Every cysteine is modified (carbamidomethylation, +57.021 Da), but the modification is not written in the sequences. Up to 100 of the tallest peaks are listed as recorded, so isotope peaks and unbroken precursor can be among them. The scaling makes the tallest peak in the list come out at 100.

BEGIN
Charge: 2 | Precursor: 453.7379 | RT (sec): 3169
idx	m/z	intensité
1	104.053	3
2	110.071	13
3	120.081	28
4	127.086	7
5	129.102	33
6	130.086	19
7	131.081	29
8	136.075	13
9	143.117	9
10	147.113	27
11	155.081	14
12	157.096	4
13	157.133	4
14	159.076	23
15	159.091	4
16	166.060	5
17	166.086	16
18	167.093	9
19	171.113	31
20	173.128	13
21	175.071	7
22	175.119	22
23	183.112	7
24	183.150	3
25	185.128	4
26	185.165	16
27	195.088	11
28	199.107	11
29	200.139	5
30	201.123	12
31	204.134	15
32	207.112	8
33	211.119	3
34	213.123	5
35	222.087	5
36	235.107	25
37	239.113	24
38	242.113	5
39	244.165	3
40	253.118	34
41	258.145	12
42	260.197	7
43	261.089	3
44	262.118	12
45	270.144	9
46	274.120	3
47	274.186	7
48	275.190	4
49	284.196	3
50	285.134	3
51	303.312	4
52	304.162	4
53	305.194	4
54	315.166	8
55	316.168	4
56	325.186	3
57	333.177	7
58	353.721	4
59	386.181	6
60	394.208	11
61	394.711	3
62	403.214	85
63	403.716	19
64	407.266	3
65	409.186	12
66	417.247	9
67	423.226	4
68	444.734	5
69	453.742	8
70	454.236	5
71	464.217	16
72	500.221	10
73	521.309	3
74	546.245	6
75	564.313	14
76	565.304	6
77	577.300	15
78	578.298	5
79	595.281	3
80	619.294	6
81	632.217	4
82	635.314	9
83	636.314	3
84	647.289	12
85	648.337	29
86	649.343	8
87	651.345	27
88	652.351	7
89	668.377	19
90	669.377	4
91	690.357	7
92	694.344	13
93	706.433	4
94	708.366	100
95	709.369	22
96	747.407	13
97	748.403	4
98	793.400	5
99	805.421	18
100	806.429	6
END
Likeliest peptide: TPGSFIER (confidence 99%)
Mods: none | Calculated mass: 905.4607 Da | Precursor error: +0.6 ppm | Matched intensity: 36% | Bond coverage: 7 of 7 | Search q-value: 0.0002 | Measured neutral mass: 905.461 Da | Residues the ladder does not order: none
Assignments: 708.366 [y6]; 403.214 [y7^2]; 171.113 [a2]; 120.081 [imm F]; 651.345 [y5]; 175.119 [y1]; 709.369 [y6 M+1]; 403.716 [y7^2 M+1]; 805.421 [y7]; 564.313 [y4]; 394.208 [y7-H2O^2]; 199.107 [b2]; 417.247 [y3]; 690.357 [y6-H2O]; 652.351 [y5 M+1]; 806.429 [y7 M+1]; 444.734 [prec-H2O^2]; 242.113 [internal PGS]; 304.162 [y2]; 394.711 [y7-H2O^2 M+1]

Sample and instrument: The peptides result from digestion with trypsin. Which fragmentation method? HCD.